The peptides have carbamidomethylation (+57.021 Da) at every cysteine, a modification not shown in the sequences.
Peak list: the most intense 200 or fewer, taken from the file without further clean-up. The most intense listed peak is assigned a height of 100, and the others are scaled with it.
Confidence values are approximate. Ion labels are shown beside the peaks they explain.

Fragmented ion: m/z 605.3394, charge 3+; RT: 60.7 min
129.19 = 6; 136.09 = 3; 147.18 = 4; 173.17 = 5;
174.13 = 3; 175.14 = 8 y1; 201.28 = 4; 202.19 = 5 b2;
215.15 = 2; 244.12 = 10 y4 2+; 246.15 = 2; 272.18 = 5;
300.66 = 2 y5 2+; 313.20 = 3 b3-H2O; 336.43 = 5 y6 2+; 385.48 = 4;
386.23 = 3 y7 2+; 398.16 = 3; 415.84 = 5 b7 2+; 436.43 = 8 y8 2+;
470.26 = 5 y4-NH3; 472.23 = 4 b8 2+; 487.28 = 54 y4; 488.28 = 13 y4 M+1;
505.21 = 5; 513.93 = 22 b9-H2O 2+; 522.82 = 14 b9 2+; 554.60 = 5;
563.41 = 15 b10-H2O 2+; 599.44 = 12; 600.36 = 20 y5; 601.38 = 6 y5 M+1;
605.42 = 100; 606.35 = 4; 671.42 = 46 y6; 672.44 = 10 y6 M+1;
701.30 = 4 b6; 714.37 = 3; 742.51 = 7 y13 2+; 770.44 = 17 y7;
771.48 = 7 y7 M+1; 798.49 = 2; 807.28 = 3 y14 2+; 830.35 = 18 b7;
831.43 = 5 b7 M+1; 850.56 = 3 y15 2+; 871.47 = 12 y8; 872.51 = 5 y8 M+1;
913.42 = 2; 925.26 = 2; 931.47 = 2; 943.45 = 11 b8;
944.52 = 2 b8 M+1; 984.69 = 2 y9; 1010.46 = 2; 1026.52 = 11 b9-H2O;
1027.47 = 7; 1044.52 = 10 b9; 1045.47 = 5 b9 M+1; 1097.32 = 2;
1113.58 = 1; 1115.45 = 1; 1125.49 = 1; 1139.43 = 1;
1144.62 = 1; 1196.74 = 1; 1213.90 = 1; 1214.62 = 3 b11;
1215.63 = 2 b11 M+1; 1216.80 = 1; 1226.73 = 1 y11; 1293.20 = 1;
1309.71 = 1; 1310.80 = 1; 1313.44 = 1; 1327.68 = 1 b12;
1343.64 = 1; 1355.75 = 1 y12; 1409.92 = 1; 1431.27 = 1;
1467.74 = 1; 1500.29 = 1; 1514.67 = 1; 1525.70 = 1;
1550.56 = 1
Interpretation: NSEKELELTVALPSKR - 99%
Molecular formula: C78H136N22O27 | Calculated monoisotopic mass: 1812.9945 Da | Matched intensity: 66% | Backbone bonds with an ion: 13 of 15 | Protein's organism: Danio rerio

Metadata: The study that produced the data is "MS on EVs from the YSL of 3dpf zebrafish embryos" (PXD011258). The biological source of the sample is Danio rerio. The sample: material: extracellular vesicles. Cleavage enzyme: trypsin. Spectra were acquired by HCD fragmentation; the instrument was LTQ Orbitrap. Fragment m/z values are accurate only to about 0.5.